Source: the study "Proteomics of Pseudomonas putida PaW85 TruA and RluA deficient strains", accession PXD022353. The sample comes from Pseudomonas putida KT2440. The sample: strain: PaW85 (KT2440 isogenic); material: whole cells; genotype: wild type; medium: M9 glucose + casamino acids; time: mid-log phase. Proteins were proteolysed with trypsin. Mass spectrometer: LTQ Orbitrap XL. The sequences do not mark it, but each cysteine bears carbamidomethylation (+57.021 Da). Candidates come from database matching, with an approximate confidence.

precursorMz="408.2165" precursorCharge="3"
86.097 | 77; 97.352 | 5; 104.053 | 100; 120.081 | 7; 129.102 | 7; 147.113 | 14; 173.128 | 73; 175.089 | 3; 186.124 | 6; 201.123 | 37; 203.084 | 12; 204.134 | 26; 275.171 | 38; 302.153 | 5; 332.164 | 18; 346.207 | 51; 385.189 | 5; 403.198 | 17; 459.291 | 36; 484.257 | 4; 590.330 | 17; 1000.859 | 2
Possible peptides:
#1 SIMAVMMLAAGK (99%)
Mods: none; Precursor neutral mass: 1221.628 Da; Order taken from the database: S1-I2, V5-M6
Peak labels: {"86.10": "Imm-L/I", "104.05": "Imm-M", "129.10": "y1-H2O", "147.11": "y1", "173.13": "a2", "175.09": "int. MA-CO", "186.12": "y2-H2O", "201.12": "b2", "203.08": "int. MA", "204.13": "y2", "275.17": "y3", "302.15": "int. MAV", "332.16": "b3", "346.21": "y4", "385.19": "b4-H2O", "403.20": "b4", "459.29": "y5", "484.26": "b5-H2O", "590.33": "y6"}